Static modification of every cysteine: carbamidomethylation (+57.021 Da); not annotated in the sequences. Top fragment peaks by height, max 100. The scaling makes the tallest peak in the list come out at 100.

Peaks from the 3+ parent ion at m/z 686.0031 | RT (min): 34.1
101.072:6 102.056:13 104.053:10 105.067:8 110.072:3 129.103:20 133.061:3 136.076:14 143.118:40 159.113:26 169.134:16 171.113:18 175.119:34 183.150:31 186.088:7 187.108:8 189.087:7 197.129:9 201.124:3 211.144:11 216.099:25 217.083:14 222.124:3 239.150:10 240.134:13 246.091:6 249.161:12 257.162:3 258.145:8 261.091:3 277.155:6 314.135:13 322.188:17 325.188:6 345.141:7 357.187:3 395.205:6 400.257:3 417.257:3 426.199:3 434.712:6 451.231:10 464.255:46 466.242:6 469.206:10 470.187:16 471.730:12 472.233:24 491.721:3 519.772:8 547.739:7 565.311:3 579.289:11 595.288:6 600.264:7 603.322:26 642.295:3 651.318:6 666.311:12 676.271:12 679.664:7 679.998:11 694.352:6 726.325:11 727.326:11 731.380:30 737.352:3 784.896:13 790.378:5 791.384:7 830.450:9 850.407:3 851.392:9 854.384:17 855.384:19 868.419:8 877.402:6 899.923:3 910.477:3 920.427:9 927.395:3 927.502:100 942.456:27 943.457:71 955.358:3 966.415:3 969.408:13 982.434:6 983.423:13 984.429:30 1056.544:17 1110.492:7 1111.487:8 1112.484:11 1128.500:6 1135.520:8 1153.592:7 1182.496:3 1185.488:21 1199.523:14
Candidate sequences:
  QKDDPVANMEPVQGENKR picked at isotope +1, probability 90%
Molecular formula: C84H139N27O31S; Bond coverage: 11 of 17; Protein's organism: Homo sapiens; Residues whose order the peaks leave open: Q1-K2, P5-A7, G14-E15, N16-K17
Fragment matches:
- y_8, 927.50
- y_8++, 464.26
- y_1, 175.12
- y_6, 731.38
- y_5, 603.32
- y_9, 1056.54
- b_4-NH3, 470.19
- b_2-NH3, 240.13
- y_14++, 784.90
- imm. E, 102.06
- b_6-NH3, 666.31
- b_10-H2O 2nd isotope, 1112.48
- precursor-NH3+++, 680.00
- b_4-H2O, 469.21
- b_2-H2O, 239.15
- imm. M, 104.05
- y_7, 830.45
- b_8-NH3, 851.39
- b_10-H2O isotope, 1111.49
- b_8, 868.42
- y_9-H2O++, 519.77
- precursor-H2O+++, 679.66
- b_10-H2O, 1110.49
- a_1, 101.07
- b_8++, 434.71
- y_11++, 651.32
- b_9-NH3, 982.43
- int(PVQ), 325.19
- b_10, 1128.50
- y_16++, 899.92
- b_8-H2O, 850.41
- b_8-NH3++, 426.20
- y_8-NH3, 910.48
- y_3, 417.26
- int(PVANME), 642.30
- b_2, 257.16
- y_6-H2O++, 357.19
- b_7-NH3, 737.35
- b_9-NH3++, 491.72

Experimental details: Derived from Homo sapiens. Sample details: material: bladder tissue; method: LC-MS/MS, Q Exactive HF. The protease used was trypsin. The method of fragmentation was HCD.